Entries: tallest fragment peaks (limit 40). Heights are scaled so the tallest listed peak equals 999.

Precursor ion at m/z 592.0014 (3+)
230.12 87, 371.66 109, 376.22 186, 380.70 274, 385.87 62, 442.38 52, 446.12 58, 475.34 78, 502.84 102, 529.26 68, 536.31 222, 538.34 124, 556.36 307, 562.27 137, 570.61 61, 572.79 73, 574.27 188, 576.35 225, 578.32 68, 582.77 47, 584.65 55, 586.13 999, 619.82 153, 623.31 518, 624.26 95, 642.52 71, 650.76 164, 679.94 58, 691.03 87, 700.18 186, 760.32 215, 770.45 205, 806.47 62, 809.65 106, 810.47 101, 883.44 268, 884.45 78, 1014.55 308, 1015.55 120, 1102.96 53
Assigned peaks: 376.22 -> y1, 380.70 -> y4^2, 385.87 -> b4^2, 442.38 -> b5^2, 446.12 -> y5^2, 502.84 -> y6^2, 529.26 -> b2, 536.31 -> y2, 576.35 -> b7^2, 586.13 -> prec-H2O^3, 619.82 -> b8^2, 623.31 -> y3, 624.26 -> y3 isotope, 642.52 -> b3, 679.94 -> y9^2, 691.03 -> b9-H2O^2, 700.18 -> b9^2, 760.32 -> y4, 770.45 -> b4, 883.44 -> b5, 884.45 -> b5 isotope, 1014.55 -> b6, 1015.55 -> b6 isotope
Peptide: [TMT6plex]-WILQLMHSC[Carbamidomethyl]K[TMT6plex], 99%
Elemental formula: C75[13C]8H134N18[15N]2O18S2
Monoisotopic mass: 1772.9835 Da
Precursor error: -0.7 ppm
Matched intensity: 72%
Cleavages seen: 9 of 9
Organism: Homo sapiens
Precursor neutral mass: 1772.982 Da

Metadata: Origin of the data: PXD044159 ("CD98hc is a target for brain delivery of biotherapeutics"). The sample originates from Homo sapiens. Protease for the digest: trypsin. Instrument = Orbitrap Fusion; fragmentation = CID. Fragments were measured at unit resolution, so match them within 0.5 m/z.